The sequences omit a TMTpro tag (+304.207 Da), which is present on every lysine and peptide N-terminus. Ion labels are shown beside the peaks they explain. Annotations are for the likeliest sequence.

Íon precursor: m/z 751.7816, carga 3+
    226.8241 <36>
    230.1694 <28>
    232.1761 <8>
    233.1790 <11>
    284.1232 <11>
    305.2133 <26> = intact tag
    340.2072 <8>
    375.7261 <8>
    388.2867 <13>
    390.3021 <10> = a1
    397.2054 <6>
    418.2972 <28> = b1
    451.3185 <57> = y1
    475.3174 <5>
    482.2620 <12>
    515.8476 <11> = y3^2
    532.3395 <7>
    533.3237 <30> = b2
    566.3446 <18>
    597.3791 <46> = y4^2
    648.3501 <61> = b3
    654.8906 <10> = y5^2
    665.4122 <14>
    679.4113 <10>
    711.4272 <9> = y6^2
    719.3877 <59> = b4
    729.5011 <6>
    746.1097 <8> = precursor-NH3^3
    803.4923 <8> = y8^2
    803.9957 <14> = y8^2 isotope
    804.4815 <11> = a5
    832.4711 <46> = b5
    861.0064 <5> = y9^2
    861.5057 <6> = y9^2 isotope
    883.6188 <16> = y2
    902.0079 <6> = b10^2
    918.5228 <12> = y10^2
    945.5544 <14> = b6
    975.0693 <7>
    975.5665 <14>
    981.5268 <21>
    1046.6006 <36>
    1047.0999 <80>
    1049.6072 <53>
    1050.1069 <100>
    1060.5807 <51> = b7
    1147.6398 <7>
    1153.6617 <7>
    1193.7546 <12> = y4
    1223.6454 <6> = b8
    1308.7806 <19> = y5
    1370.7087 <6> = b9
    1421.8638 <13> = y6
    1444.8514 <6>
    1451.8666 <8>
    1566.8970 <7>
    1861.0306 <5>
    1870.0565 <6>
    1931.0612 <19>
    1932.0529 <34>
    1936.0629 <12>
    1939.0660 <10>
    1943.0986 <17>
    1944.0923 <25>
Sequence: LDDAIIDYFKK
Confidence: 0.99
Modified residues: only the fixed ones; Elemental formula: C87[13C]21H172N16[15N]6O28; Calculated mass: 2252.3238 Da; Share of listed intensity explained: 47%; Backbone bonds with an ion: 10 of 10; Protein: Cell shape-determining protein MreB (mreB, Q6MMA0); Protein positions: 195-205; Organism: Bdellovibrio bacteriovorus; Neutral mass: 2252.323 Da; Order not fixed by the main ion series: none

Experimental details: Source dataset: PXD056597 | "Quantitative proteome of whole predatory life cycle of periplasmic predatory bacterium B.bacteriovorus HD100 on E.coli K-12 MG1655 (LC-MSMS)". The specimen is from Bdellovibrio bacteriovorus HD100. Recorded for this sample: strain: HD100 and K-12 MG1655; material: cell pellet; genotype: wild type; medium: Ca/HEPES buffer. The proteins were cleaved with trypsin. The peptides were measured on Orbitrap Fusion Lumos.